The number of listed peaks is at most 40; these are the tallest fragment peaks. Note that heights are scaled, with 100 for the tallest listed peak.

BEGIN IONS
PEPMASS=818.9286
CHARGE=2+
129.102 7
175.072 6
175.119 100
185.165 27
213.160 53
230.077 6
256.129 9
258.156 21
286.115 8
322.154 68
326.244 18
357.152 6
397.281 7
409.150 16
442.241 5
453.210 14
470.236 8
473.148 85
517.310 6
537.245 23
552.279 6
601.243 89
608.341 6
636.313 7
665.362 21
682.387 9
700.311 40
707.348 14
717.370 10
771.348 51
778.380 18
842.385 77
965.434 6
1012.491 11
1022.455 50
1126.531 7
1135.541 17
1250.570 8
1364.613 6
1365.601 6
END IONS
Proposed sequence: VLIANNGIAAVKC(triox)M(ox)R
Conf.: high
Modified residues: trioxidation on C13 and oxidation on M14
Calculated mass: 1635.8436 Da
Precursor mass error: -0.6 ppm
Intensity explained: 80%
Observed mass: 1635.843 Da
Residues the ladder does not order: V1-L2
Peaks accounted for:
175.119: y1
185.165: a2
213.160: b2
258.156: y2-CH4SO
286.115: int. NNG
322.154: y2
326.244: b3
357.152: int. ANNG
397.281: b4
409.150: y3-CH4SO
473.148: y3
537.245: y4-CH4SO
601.243: y4
608.341: b6-NH3
636.313: y5-CH4SO
665.362: b7-NH3
682.387: b7
700.311: y5
707.348: y6-CH4SO
771.348: y6
842.385: y7
1012.491: y9
1126.531: y10

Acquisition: Biological source: Homo sapiens. Recorded for this sample: strain: HEK293T; material: cell lysate pulldown; extract: neutravidin affinity pulldown. The digest was prepared with trypsin. Instrument = Orbitrap Exploris 480. Fragment m/z values are singly charged equivalents where a charge could be assigned, and as recorded otherwise.